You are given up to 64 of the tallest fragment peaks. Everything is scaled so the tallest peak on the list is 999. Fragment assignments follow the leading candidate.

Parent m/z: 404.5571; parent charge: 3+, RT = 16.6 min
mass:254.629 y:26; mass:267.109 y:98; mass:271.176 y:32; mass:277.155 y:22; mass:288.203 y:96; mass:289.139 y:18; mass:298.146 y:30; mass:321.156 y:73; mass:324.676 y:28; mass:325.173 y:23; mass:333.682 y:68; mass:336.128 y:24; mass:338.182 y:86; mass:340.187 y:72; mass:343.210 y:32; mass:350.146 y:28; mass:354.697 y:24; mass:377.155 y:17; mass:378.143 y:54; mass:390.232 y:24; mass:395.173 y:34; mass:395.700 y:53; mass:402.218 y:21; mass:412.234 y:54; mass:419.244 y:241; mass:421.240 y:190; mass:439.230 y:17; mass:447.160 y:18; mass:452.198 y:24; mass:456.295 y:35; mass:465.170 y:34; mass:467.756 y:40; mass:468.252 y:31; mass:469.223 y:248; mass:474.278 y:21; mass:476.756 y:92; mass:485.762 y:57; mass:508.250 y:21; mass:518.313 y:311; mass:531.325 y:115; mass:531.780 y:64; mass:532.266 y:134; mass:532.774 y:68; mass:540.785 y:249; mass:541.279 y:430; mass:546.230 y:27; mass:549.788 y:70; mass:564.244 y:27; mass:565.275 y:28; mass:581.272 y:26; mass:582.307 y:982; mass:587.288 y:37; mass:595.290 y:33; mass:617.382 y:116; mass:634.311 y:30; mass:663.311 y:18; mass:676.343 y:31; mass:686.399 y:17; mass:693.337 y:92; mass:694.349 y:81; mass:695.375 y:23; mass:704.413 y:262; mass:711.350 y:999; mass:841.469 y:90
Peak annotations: b4^2+ 254.63, y2-17 271.18, y2 288.20, b5-18^2+ 289.14, b5^2+ 298.15, y3-17 402.22, y7-18^2+ 412.23, y3 419.24, y7^2+ 421.24, y8-18^2+ 476.76, y8^2+ 485.76, b4 508.25, y4 518.31, y9-18^2+ 540.79, y9-17^2+ 541.28, y9^2+ 549.79, b5 595.29, y5 617.38, b6-18 676.34, y6-18 686.40, b6 694.35, y6 704.41, y7 841.47
Shortlist:
* LQEHSVVMIR (high)
Calculated mass: 1210.6492 Da; Mass error: +0.2 ppm; Cleavages seen: 8 of 9; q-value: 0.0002; Protein match: Small ribosomal subunit protein uS12 (rpsL, Q1D779); Termini: one end was not made by the enzyme; Order not shown by the fragments: I9-R10

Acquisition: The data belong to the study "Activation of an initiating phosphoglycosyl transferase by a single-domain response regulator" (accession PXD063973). The sample is from Myxococcus xanthus DK 1622. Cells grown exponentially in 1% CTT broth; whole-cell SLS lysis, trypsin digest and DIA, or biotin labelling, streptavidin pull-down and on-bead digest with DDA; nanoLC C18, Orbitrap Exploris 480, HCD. Proteins were digested with trypsin. The peptide ions were fragmented by HCD; the mass spectrometer was Orbitrap Exploris 480.